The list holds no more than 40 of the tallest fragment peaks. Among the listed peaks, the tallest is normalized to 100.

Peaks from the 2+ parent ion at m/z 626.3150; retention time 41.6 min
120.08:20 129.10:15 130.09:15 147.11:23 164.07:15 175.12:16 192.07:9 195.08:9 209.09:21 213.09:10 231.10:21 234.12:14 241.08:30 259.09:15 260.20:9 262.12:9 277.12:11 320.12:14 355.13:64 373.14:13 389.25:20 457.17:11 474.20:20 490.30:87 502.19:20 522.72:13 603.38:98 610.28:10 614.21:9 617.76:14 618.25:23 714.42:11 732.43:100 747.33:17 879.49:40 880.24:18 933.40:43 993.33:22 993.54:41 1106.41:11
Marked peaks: 120.08: F immonium, 175.12: y1+, 231.10: a2+, 234.12: int NF-CO, 241.08: b2-H2O+, 259.09: b2+, 262.12: int NF, 277.12: int FE, 355.13: b3-H2O+, 373.14: b3+, 389.25: y3+, 490.30: y4+, 502.19: b4-H2O+, 603.38: y5+, 714.42: y6-H2O+, 732.43: y6+, 879.49: y7+, 993.54: y8+
Top hit: EENFEITTLR
Probability correct: 99%
Intensity explained: 64% | Source protein: CCA tRNA nucleotidyltransferase 1, mitochondrial (TRNT1, Q96Q11) | Protein positions: 117-126 | Protein's organism: Homo sapiens | Neutral mass: 1250.615 Da | Order not fixed by the main ion series: T8-L9

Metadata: organism=Homo sapiens. Peptides were fragmented with HCD.